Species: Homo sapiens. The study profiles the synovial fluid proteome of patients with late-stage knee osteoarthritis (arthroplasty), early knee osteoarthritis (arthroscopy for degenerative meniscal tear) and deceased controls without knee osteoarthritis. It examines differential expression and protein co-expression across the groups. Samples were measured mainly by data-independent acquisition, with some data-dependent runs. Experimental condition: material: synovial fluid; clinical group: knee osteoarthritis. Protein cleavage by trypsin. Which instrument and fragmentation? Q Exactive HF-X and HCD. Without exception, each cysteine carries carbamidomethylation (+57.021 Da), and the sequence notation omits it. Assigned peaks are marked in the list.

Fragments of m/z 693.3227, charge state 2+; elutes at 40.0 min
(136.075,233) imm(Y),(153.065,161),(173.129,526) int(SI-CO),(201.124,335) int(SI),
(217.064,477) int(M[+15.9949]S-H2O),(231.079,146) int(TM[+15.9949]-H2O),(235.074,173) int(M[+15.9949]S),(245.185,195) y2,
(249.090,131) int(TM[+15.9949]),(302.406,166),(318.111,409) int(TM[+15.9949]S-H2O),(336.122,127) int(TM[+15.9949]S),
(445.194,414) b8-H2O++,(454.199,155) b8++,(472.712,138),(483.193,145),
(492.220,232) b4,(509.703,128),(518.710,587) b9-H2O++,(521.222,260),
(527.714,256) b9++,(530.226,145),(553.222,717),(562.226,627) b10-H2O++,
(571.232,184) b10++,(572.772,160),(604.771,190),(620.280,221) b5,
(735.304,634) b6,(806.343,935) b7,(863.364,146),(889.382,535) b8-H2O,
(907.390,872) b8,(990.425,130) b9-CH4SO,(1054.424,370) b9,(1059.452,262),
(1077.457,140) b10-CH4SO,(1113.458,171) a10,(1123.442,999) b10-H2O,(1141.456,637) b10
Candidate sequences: {"YRGDQDATM[+15.9949]SIL": "99%"}
Modifications: oxidation on M9; Elemental formula: C57H92N16O22S; Theoretical neutral mass: 1384.6293 Da; Bonds covered: 7 of 11; Stretches of unproven order: Y1-D4